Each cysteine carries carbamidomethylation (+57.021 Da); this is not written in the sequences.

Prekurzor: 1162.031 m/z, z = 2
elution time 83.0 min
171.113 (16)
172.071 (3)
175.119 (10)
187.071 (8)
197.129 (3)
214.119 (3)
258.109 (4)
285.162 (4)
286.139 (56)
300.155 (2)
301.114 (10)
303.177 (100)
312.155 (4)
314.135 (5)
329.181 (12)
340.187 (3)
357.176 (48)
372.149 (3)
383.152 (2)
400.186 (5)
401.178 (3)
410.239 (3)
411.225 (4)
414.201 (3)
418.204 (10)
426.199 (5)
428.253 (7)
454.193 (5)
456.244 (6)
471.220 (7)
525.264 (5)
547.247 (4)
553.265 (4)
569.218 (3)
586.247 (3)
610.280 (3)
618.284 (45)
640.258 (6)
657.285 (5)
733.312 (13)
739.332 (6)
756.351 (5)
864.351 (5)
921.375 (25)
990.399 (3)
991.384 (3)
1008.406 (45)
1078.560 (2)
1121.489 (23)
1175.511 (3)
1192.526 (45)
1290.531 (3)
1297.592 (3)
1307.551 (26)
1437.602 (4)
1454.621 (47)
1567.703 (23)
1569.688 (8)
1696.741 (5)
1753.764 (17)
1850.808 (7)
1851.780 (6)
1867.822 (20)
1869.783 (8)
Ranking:
1. AVDAVNGEIFDALAGM[+15.9949]DAEDQR (confidence 99%)
Modifications: oxidation on M16
Calculated monoisotopic mass: 2322.0434 Da
Cleavages seen: 18 of 21
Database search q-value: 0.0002
Annotated peaks:
171.113 (16) (b2)
172.071 (3) (internal NG)
175.119 (10) (y1)
187.071 (8) (internal DA)
197.129 (3) (n/a)
214.119 (3) (internal VN)
258.109 (4) (n/a)
285.162 (4) (n/a)
286.139 (56) (b3)
300.155 (2) (internal GEI)
301.114 (10) (internal NGE)
303.177 (100) (y2)
312.155 (4) (n/a)
314.135 (5) (n/a)
329.181 (12) (a4)
340.187 (3) (n/a)
357.176 (48) (b4)
372.149 (3) (n/a)
383.152 (2) (n/a)
400.186 (5) (n/a)
401.178 (3) (y3-17)
410.239 (3) (n/a)
411.225 (4) (n/a)
414.201 (3) (internal NGEI)
418.204 (10) (y3)
426.199 (5) (n/a)
428.253 (7) (a5)
454.193 (5) (n/a)
456.244 (6) (b5)
471.220 (7) (n/a)
525.264 (5) (n/a)
547.247 (4) (y4)
553.265 (4) (b6-17)
569.218 (3) (n/a)
586.247 (3) (n/a)
610.280 (3) (b7-17)
618.284 (45) (y5)
640.258 (6) (n/a)
657.285 (5) (n/a)
733.312 (13) (y6)
739.332 (6) (b8-17)
756.351 (5) (b8)
864.351 (5) (n/a)
921.375 (25) (n/a)
990.399 (3) (y9-18)
991.384 (3) (y9-17)
1008.406 (45) (y9)
1078.560 (2) (n/a)
1121.489 (23) (y10)
1175.511 (3) (n/a)
1192.526 (45) (y11)
1290.531 (3) (y12-17)
1297.592 (3) (n/a)
1307.551 (26) (y12)
1437.602 (4) (y13-17)
1454.621 (47) (y13)
1567.703 (23) (y14)
1569.688 (8) (n/a)
1696.741 (5) (y15)
1753.764 (17) (y16)
1850.808 (7) (n/a)
1851.780 (6) (n/a)
1867.822 (20) (y17)
1869.783 (8) (n/a)

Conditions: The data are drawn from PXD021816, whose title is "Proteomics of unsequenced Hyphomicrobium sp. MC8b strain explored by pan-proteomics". Source species: Hyphomicrobium sp. MC8b. Sample conditions: strain: MC8b; material: cells; medium: mineral minimal medium; time: exponential phase; genome: PRJEB40967. Proteolysis was carried out with trypsin. MS/MS acquired on Q Exactive HF.